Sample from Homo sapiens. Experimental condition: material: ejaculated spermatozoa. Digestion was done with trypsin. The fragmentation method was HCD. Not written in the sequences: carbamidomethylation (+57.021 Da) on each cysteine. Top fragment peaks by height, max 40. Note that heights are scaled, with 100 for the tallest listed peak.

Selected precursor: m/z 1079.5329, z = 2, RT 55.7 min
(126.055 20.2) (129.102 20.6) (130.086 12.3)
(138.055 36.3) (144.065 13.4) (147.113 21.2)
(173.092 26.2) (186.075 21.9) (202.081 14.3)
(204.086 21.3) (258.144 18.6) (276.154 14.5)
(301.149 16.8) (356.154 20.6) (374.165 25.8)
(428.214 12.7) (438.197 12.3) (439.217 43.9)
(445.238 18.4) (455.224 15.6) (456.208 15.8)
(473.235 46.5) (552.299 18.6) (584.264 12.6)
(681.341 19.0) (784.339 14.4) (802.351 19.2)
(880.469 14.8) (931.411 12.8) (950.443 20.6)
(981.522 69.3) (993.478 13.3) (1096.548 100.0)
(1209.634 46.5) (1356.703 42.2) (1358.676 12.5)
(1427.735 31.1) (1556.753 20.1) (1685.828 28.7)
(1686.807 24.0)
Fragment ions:
ion	m/z
y1-H2O+	129.102
y1-NH3+	130.086
y1+	147.113
b2+	173.092
int. SN	202.081
y2-H2O+	258.144
y2+	276.154
int. SNV	301.149
b4-H2O+	356.154
b4+	374.165
y3+	439.217
a5+	445.238
b5-H2O+	455.224
b5-NH3+	456.208
b5+	473.235
y4+	552.299
b6-H2O+	584.264
y5+	681.341
b8-H2O+	784.339
b8+	802.351
y7+	880.469
b9-H2O+	931.411
y8+	981.522
y17++	993.478
y9+	1096.548
y10+	1209.634
y11+	1356.703
y12+	1427.735
y13+	1556.753
y14+	1685.828
Leading candidate: TASNVEEAFIN[Deamidated]TAKEIYEK (confidence 99%)
Formula: C95H148N22O35
Monoisotopic mass: 2157.0477 Da
Error: +1.6 ppm
Matched intensity: 80%
Bond coverage: 15 of 18
Protein's organism: Homo sapiens
Residues the ladder does not order: T1-A2, S3-N4, A13-K14